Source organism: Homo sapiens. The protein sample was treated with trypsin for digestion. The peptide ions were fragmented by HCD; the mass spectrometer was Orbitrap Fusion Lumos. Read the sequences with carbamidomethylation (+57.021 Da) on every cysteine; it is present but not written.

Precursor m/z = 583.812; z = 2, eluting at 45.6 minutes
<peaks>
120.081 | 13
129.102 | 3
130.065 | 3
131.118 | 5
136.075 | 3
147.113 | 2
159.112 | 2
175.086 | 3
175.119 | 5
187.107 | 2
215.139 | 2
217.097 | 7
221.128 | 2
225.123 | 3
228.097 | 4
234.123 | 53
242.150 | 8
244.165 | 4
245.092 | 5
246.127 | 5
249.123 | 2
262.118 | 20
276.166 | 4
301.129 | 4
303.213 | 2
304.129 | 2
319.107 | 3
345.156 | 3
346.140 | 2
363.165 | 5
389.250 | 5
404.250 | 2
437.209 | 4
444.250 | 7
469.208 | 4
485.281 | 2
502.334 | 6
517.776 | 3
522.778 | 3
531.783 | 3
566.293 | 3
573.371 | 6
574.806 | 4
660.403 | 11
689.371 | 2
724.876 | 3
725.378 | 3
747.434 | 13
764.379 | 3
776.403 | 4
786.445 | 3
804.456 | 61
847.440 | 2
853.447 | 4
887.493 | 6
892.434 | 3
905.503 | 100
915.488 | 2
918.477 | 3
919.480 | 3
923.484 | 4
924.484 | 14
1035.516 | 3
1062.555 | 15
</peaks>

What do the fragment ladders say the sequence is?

Converting the precursor at m/z 583.812 (2+) to neutral mass gives 1165.609 Da.

Reading the y ions from the C-terminus, with water plus a proton (19.018) as the start:
y1 175.119: +156.101 = R
y2 276.166: +101.047 = T
y3 389.250: +113.084 = L/I
y4 502.334: +113.084 = L/I
y5 573.371: +71.037 = A
y6 660.403: +87.032 = S
y7 747.434: +87.031 = S
y8 804.456: +57.022 = G
y9 905.503: +101.047 = T
How far from the last y ion to MH+? 261.11 = a gap (could be F + N, in either order)

b fragments, read from the N-terminus, starting with one proton (1.007):
b2 262.118: +261.111 = a gap (could be F + N, in either order)
b3 363.165: +101.047 = T

Putting the steps together: (261.111 Da)TGSSALLTR. This is not a full sequence. Each L may be isoleucine.

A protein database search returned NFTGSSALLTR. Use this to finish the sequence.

- NF: calculated 261.111, observed 261.111
Calculated mass 1165.609 Da; observed 1165.609 Da.

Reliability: near certain
Interpreted peaks: 120.081 -> imm. F, 175.119 -> y1, 215.139 -> internal LT, 221.128 -> internal FT-CO, 234.123 -> a2, 245.092 -> b2-NH3, 249.123 -> internal FT, 262.118 -> b2, 276.166 -> y2, 345.156 -> b3-H2O, 346.140 -> b3-NH3, 363.165 -> b3, 389.250 -> y3, 444.250 -> y9-H2O^2, 502.334 -> y4, 573.371 -> y5, 574.806 -> p-H2O^2, 660.403 -> y6, 747.434 -> y7, 786.445 -> y8-H2O, 804.456 -> y8, 887.493 -> y9-H2O, 905.503 -> y9